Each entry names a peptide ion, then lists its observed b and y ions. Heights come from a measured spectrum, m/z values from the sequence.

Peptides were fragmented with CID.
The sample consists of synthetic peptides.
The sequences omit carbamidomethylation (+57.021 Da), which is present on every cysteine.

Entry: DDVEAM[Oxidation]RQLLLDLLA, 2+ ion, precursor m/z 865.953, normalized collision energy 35
316.22 -- 1 y3
417.18 -- 1 b7^2
431.25 -- 2 y4
459.17 -- 1 b4
481.21 -- 1 b8^2
530.21 -- 1 b5
544.33 -- 2 y5
594.29 -- 3 b10^2
601.35 -- 1 y10^2
650.83 -- 5 b11^2
657.42 -- 2 y6
677.24 -- 1 b6
701.39 -- 1 y12^2
708.35 -- 37 b12^2
750.93 -- 12 y13^2
764.89 -- 100 b13^2
770.50 -- 3 y7
808.44 -- 4 y14^2
821.43 -- 83 b14^2
898.56 -- 1 y8
961.40 -- 2 b8
1054.66 -- 1 y9
1074.49 -- 4 b9
1187.57 -- 7 b10
1201.70 -- 1 y10
1300.66 -- 14 b11
1401.78 -- 1 y12
1415.68 -- 4 b12
1500.85 -- 1 y13
1528.77 -- 1 b13
1641.85 -- 1 b14

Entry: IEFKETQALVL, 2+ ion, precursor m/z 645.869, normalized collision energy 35
231.17 -- 5 y2
243.13 -- 3 b2
324.17 -- 1 b5^2
344.25 -- 2 y3
390.20 -- 3 b3
415.29 -- 4 y4
438.73 -- 1 b7^2
451.27 -- 1 y8^2
474.25 -- 3 b8^2
518.30 -- 5 b4
524.81 -- 3 y9^2
530.79 -- 38 b9^2
543.35 -- 5 y5
580.32 -- 100 b10^2
748.39 -- 2 b6
773.44 -- 1 y7
876.45 -- 16 b7
901.54 -- 2 y8
947.48 -- 4 b8
1048.60 -- 4 y9
1060.57 -- 18 b9
1159.64 -- 1 b10
1177.65 -- 1 y10

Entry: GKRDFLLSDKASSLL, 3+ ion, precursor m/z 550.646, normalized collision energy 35
186.12 -- 1 b2
229.13 -- 1 b4^2
245.19 -- 1 y2
302.66 -- 1 b5^2
332.22 -- 1 y3
342.22 -- 1 b3
359.21 -- 6 b6^2
367.21 -- 1 y7^2
410.72 -- 1 y8^2
415.75 -- 15 b7^2
419.25 -- 1 y4
457.25 -- 3 b4
459.26 -- 4 b8^2
467.27 -- 1 y9^2
490.29 -- 1 y5
516.78 -- 2 b9^2
523.81 -- 1 y10^2
580.82 -- 2 b10^2
604.32 -- 1 b5
616.34 -- 3 b11^2
618.38 -- 1 y6
659.86 -- 5 b12^2
703.38 -- 11 b13^2
717.40 -- 4 b6
733.41 -- 4 y7
759.92 -- 100 b14^2
796.95 -- 1 y14^2
820.44 -- 12 y8
830.49 -- 2 b7
917.52 -- 1 b8
933.53 -- 3 y9
1032.55 -- 1 b9
1046.61 -- 1 y10
1160.64 -- 1 b10
1231.68 -- 1 b11
1318.71 -- 1 b12

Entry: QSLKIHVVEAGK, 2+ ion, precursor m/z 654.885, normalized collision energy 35
204.13 -- 3 y2
216.10 -- 2 b2
275.17 -- 20 y3
329.18 -- 5 b3
354.21 -- 1 b6^2
370.21 -- 1 y7^2
403.75 -- 1 b7^2
404.21 -- 12 y4
453.28 -- 1 b8^2
457.28 -- 4 b4
490.80 -- 7 y9^2
503.28 -- 20 y5
517.80 -- 4 b9^2
547.34 -- 11 y10^2
553.32 -- 22 b10^2
570.36 -- 14 b5
581.83 -- 17 b11^2
590.86 -- 34 y11^2
602.35 -- 16 y6
707.42 -- 3 b6
739.41 -- 49 y7
806.49 -- 3 b7
852.49 -- 37 y8
905.56 -- 5 b8
980.59 -- 13 y9
1034.60 -- 9 b9
1093.67 -- 6 y10
1105.64 -- 5 b10
1162.66 -- 7 b11
1180.70 -- 100 y11

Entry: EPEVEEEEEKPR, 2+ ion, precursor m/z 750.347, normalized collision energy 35
227.10 -- 4 b2
272.17 -- 22 y2
356.15 -- 2 b3
394.20 -- 2 y6^2
400.27 -- 45 y3
455.21 -- 7 b4
523.24 -- 2 y8^2
529.31 -- 22 y4
572.78 -- 24 y9^2
584.26 -- 18 b5
637.30 -- 15 y10^2
658.35 -- 35 y5
685.83 -- 100 y11^2
713.30 -- 3 b6
787.39 -- 9 y6
842.34 -- 3 b7
916.44 -- 23 y7
971.38 -- 17 b8
1045.48 -- 43 y8
1100.43 -- 33 b9
1228.52 -- 15 b10
1325.57 -- 5 b11